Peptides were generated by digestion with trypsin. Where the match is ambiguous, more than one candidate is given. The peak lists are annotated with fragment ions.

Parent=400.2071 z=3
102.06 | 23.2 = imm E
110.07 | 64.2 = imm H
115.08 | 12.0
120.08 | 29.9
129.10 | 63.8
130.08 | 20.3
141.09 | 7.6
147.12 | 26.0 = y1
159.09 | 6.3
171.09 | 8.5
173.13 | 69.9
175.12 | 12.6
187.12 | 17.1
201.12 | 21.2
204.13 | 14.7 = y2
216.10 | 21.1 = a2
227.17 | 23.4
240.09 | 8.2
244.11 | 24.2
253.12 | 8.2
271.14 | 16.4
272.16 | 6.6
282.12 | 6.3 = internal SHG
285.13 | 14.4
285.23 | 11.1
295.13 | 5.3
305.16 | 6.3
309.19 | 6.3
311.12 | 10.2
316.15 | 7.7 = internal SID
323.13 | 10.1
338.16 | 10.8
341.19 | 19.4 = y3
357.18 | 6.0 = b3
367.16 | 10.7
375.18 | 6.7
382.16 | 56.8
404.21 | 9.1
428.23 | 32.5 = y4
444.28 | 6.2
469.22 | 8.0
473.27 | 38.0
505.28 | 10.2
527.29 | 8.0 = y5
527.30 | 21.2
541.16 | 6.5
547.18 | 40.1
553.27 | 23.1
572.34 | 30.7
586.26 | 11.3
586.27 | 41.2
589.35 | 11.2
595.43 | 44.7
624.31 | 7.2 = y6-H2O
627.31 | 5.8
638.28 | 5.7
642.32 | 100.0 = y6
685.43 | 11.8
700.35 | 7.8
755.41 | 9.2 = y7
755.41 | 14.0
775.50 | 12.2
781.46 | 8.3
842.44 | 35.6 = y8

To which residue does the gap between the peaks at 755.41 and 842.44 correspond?
Here the gap is 87.03, a match for serine (S) with its residue mass of 87.03.

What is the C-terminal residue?
K (lysine).

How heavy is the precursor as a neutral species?
The expression (m/z − 1.00728) × 3 evaluates to 1197.599 Da.

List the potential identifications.
NELSIDVSHGK (prob. 0.99)

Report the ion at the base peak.
m/z: 642.32 | Ion: y6 | Description: the last 6 residues (DVSHGK), charge 1+

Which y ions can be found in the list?
y1, y2, y3, y4, y5, y6, y7 and y8.

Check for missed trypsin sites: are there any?
Zero.

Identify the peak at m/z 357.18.
At m/z 357.18: b3, corresponding to the first 3 residues (NEL), charge 1+.